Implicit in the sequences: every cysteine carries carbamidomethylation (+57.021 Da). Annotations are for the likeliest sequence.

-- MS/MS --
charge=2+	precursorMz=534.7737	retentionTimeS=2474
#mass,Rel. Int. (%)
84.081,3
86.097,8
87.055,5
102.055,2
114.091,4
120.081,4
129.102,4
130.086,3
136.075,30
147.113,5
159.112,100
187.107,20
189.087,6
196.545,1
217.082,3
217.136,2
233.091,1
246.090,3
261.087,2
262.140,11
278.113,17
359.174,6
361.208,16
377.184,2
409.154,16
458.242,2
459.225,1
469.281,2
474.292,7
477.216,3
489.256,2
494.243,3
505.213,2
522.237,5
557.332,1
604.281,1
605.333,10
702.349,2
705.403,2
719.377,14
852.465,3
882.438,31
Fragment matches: {"y1": 147.113, "y2": 262.140, "y3": 361.208, "y4": 474.292, "y5": 605.333, "y6": 719.377, "y7": 882.438, "b2": 187.107, "y1-H2O": 129.102, "y1-NH3": 130.086, "y6-NH3": 702.349, "a2": 159.112, "int NM": 246.090, "int YN": 278.113, "int NMI": 359.174, "int VYN": 377.184, "int YNM": 409.154, "int NMIV": 458.242, "int MIVD": 459.225, "int YNMI": 522.237, "immonium K-NH3": 84.081, "immonium L/I": 86.097, "immonium N": 87.055, "immonium Y": 136.075}
Likeliest peptide: SVYNMIVDK, 99%
Mods: none
Elemental formula: C47H77N11O15S
Calculated monoisotopic mass: 1067.5321 Da
Error: +0.7 ppm
Bonds covered: 7 of 8
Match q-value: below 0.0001
Taxon: Sordaria macrospora
Neutral mass: 1067.533 Da

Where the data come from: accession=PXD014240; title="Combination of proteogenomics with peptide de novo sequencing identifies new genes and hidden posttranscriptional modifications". Species: Sordaria macrospora. Experimental condition: strain: R19027 (wild type); genotype: wild type; genome: PRJNA391581; material: mycelium; time: 7 days; medium: BMM liquid medium; method: trypsin digestion, pH 8. Peptides were generated by digestion with trypsin.